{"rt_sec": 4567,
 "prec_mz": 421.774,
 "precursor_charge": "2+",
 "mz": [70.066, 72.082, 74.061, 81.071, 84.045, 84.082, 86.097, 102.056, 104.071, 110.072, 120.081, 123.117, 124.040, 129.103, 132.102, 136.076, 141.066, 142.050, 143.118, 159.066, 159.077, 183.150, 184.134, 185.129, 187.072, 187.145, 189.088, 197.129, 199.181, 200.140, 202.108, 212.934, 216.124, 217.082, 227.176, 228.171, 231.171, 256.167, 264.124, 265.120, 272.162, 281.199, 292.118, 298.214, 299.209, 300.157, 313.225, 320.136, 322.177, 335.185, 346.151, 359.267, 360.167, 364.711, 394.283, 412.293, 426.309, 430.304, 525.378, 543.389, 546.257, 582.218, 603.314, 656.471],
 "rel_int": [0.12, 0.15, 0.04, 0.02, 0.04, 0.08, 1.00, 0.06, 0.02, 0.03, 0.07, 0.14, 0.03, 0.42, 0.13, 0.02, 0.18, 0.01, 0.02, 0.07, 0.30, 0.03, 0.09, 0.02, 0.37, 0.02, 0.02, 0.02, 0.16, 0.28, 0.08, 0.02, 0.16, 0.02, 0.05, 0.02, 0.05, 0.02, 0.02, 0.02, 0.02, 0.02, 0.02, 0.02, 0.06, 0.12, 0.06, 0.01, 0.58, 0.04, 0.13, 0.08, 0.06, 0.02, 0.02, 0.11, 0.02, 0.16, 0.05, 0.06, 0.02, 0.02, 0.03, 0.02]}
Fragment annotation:
132.10  y1 +L
231.17  y2 +V
359.27  y3 +K
430.30  y4 +A
543.39  y5 +I
656.47  y6 +L
187.07  b2 +GE
300.16  b3 +L
412.29  y4-18
159.08  a2
272.16  a3
185.13  int IA
199.18  int LI-28
200.14  int AK
227.18  int LI
228.17  int KV
298.21  int LIA
299.21  int AKV
313.23  int IAK
426.31  int LIAK
72.08  imm. V
84.05  imm. E-18
84.08  imm. K-17
86.10  imm. L/I
102.06  imm. E
Peptide matches:
1. GELIAKVL - 95%
Elemental formula: C39H71N9O11
Backbone bonds with an ion: 6 of 7
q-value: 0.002
Taxon: Homo sapiens
Observed mass: 841.533 Da

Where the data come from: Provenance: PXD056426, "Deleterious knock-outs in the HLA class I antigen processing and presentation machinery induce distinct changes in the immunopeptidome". Biological source: Homo sapiens. The peptides were not produced by a protease digestion step. Setup: Q Exactive HF, HCD.